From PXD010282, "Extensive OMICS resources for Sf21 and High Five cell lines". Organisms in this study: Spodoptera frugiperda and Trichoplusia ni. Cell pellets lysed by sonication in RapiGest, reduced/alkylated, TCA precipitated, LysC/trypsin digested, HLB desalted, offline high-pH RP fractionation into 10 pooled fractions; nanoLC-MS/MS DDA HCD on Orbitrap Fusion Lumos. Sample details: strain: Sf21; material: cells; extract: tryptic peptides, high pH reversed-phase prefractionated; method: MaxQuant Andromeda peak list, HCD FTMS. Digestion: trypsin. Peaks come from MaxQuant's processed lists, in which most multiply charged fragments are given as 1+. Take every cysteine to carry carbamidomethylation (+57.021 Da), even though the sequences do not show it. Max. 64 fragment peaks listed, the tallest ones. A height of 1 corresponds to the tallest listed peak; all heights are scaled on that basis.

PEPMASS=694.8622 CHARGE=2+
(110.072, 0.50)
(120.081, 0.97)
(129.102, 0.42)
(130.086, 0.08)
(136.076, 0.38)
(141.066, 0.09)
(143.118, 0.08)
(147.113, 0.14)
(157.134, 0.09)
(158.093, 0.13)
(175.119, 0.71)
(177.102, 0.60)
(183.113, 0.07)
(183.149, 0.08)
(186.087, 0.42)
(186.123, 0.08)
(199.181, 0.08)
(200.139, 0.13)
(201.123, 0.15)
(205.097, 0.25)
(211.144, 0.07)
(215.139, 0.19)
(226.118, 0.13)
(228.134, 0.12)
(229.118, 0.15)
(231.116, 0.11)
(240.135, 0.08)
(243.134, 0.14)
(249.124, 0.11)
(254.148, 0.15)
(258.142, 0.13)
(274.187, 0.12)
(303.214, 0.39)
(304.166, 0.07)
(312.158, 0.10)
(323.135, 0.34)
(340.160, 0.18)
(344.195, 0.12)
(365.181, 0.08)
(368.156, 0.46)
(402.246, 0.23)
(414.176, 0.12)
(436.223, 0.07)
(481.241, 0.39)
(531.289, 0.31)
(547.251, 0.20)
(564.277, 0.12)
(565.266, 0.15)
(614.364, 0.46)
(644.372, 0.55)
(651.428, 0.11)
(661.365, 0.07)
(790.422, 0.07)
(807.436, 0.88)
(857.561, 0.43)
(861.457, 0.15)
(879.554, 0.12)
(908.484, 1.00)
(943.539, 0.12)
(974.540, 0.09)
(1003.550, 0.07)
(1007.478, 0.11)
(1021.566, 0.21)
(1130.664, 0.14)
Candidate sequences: {"(-17.03)-QAANLTYLEQVR": 0.99}
Chemical formula: C61H97N17O20
Monoisotopic mass: 1387.7096 Da
Bond coverage: 8 of 11
Neutral mass: 1387.710 Da
Residues whose order the peaks leave open: Q1-N4
Assigned peaks:
| m/z | ion |
|---|---|
| 908.484 | y7 |
| 807.436 | y6 |
| 175.119 | y1 |
| 644.372 | y5 |
| 368.156 | b4 |
| 481.241 | b5 |
| 136.076 | Imm-Y |
| 531.289 | y4 |
| 402.246 | y3 |
| 1021.566 | y8 |
| 340.160 | a4 |
| 565.266 | b6-NH3 |
| 226.118 | a3 |
| 158.093 | y1-NH3 |
| 274.187 | y2 |
| 564.277 | b6-H2O |
| 1003.550 | y8-H2O |